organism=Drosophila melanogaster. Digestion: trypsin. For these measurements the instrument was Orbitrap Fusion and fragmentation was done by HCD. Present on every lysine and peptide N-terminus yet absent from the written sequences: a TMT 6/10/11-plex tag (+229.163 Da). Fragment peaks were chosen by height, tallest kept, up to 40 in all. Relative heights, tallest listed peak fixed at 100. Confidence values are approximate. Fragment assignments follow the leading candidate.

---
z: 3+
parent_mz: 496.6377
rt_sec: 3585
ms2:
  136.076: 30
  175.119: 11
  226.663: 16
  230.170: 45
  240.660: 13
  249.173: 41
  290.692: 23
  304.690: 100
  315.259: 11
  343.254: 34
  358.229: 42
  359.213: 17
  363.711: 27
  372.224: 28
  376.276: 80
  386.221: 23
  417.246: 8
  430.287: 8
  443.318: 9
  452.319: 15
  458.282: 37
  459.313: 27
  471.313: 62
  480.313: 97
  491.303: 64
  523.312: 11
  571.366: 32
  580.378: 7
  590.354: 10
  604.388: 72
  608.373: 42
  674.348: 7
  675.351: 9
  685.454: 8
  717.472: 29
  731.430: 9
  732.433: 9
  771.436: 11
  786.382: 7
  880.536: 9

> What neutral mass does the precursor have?
(m/z − 1.00728) × 3 = 1486.891 Da.

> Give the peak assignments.
376.276 y1, 491.303 y2, 604.388 y3, 717.472 y4, 880.536 y5, 343.254 b1, 480.313 b2, 240.660 b2^2, 608.373 b3, 304.690 b3^2, 771.436 b4, 386.221 b4^2, 315.259 a1, 452.319 a2, 580.378 a3, 136.076 imm. Y, 230.170 cleaved tag

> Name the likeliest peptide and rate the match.
  LHQYLLDK [99%]

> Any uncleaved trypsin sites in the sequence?
None were missed.

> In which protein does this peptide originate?
Choline O-acetyltransferase (ChAT, P07668), residues 136 to 143.

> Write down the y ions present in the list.
y1, y2, y3, y4 and y5.

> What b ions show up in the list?
b1, b2, b3 and b4.